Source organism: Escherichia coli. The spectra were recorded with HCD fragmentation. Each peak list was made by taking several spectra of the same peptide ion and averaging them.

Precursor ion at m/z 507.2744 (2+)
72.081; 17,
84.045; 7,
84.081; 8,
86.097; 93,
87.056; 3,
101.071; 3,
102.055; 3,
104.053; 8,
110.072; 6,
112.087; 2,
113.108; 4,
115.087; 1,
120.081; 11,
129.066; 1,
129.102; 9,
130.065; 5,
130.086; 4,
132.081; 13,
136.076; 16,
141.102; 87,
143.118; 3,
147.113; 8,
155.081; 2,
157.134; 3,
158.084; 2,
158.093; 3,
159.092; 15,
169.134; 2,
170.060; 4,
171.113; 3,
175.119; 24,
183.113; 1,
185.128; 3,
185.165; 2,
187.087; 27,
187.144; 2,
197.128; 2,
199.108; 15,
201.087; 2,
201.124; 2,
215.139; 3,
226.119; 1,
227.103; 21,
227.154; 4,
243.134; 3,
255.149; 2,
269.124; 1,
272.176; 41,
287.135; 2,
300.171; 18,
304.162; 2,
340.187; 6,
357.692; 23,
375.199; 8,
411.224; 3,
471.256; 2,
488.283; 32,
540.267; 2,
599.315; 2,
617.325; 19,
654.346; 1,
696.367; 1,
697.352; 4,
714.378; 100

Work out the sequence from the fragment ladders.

Precursor m/z 507.2744 at 2+ works out to 1012.534 Da neutral mass.

y ladder, starting at 19.018 for water plus a proton, read from the C-terminus:
y1 175.119: +156.101 = R
y2 304.162: +129.043 = E
y3 375.199: +71.037 = A
y4 488.283: +113.084 = L/I
y5 617.325: +129.042 = E
y6 714.378: +97.053 = P
From the end of the y ladder to the whole peptide (MH+): 299.16 = a gap (could be L/I + W, in either order)

From these steps alone: <299.16>PELAER. L is written for L/I.

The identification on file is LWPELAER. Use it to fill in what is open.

LW weighs 299.163, for the gap of 299.16.
Total: 1012.534 Da calculated, 1012.534 Da from the precursor.

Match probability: 0.99
Labelled peaks:
y1 +R	175.12
y2 +E	304.16
y3 +A	375.20
y4 +L	488.28
y5 +E	617.33
y6 +P	714.38
y6(2+)	357.69
b2 +LW	300.17
y1-17	158.09
y2-17	287.14
y4-17	471.26
y5-18	599.32
y6-18	696.37
y6-17	697.35
a2	272.18
internal LA-28	157.13
internal LA	185.13
internal PE-28	199.11
internal AE	201.09
internal EL-28	215.14
internal PE	227.10
internal EL	243.13
internal PEL	340.19
internal PELA	411.22
internal PELAE	540.27
imm(E-18)	84.05
imm(L/I)	86.10
imm(E)	102.06
imm(R-17)	112.09
imm(W)	159.09